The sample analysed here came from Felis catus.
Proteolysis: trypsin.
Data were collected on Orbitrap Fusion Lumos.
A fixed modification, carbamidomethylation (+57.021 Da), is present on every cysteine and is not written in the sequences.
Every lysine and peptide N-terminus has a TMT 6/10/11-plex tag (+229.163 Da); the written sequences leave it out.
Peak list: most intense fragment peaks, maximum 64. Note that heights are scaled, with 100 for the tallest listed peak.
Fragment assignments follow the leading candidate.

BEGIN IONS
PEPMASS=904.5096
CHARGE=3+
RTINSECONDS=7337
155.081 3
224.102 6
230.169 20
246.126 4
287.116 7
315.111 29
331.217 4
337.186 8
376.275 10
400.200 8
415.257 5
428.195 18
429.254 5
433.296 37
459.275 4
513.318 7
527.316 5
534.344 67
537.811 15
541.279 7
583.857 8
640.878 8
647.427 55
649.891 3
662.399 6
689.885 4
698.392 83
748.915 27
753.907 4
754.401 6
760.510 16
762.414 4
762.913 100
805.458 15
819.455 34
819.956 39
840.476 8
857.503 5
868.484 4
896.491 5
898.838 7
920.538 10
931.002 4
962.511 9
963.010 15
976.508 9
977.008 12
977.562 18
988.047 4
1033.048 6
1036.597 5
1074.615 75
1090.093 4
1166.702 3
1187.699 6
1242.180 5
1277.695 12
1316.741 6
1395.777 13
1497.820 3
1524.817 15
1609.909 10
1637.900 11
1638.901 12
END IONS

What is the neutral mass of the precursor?
2710.507 Da, calculated as (m/z − 1.00728) × 3.

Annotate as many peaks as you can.
376.275 y(1)+, 433.296 y(2)+, 534.344 y(3)+, 647.427 y(4)+, 760.510 y(5)+, 920.538 y(6)+, 977.562 y(7)+, 1074.615 y(8)+, 537.811 y(8)++, 1187.699 y(9)+, 1316.741 y(10)+, 331.217 b(1)+, 459.275 b(2)+, 857.503 b(5)+, 429.254 b(5)++, 527.316 b(7)++, 1166.702 b(8)+, 583.857 b(8)++, 640.878 b(9)++, 1395.777 b(10)+, 698.392 b(10)++, 1524.817 b(11)+, 762.913 b(11)++, 1637.900 b(12)+, 819.455 b(12)++, 896.491 b(14)++, 976.508 b(15)++, 1033.048 b(16)++, 840.476 b(5)-NH3+, 1036.597 b(7)-NH3+, 689.885 b(10)-NH3++, 753.907 b(11)-H2O++, 754.401 b(11)-NH3++, 1609.909 a(12)+, 898.838 p-NH3+++, 155.081 PG internal, 315.111 PGC internal, 428.195 LPGC internal, 541.279 PGCII internal, 230.169 cleaved tag, 819.956 b(12)++ isotope, 977.008 b(15)++ isotope, 1638.901 b(12)+ isotope

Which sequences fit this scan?
TQLREPVLNDELPGCIITGK
Confidence: confident, 99%
Alternatives: -

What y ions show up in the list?
y1, y2, y3, y4, y5, y6, y7, y8, y9 and y10.

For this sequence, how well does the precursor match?
Compared with the calculated m/z (904.5104), the error amounts to -0.9 ppm.